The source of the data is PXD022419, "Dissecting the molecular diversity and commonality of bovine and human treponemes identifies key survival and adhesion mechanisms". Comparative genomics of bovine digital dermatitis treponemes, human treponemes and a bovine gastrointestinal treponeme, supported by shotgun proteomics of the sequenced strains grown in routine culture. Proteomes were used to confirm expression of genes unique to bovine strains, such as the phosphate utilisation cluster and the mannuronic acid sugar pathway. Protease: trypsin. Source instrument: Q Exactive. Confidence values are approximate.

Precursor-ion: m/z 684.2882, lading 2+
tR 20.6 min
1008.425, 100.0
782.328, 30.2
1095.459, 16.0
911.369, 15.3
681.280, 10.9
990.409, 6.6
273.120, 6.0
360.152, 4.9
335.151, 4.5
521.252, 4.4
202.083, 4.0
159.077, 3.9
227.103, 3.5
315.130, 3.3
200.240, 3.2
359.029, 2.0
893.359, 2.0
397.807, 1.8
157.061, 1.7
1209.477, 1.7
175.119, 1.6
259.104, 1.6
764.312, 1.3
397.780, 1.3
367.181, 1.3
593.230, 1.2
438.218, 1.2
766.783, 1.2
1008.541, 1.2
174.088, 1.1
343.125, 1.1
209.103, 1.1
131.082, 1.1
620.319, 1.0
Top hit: TGNSPETC(cam)SVC(cam)R (high, 99%)
Elemental formula: C51H86N18O22S2 | Calculated mass: 1366.5605 Da | Intensity explained: 90% | Bonds covered: 9 of 11 | Observed mass: 1366.562 Da
Explained peaks:
m/z 175.119: y1
m/z 335.151: y2
m/z 521.252: y4
m/z 681.280: y5
m/z 782.328: y6
m/z 911.369: y7
m/z 1008.425: y8
m/z 1095.459: y9
m/z 159.077: b2
m/z 273.120: b3
m/z 360.152: b4
m/z 764.312: y6-H2O
m/z 893.359: y7-H2O
m/z 990.409: y8-H2O
m/z 343.125: b4-NH3
m/z 131.082: a2
m/z 174.088: internal NS-CO
m/z 202.083: internal NS
m/z 227.103: internal PE
m/z 259.104: internal GNS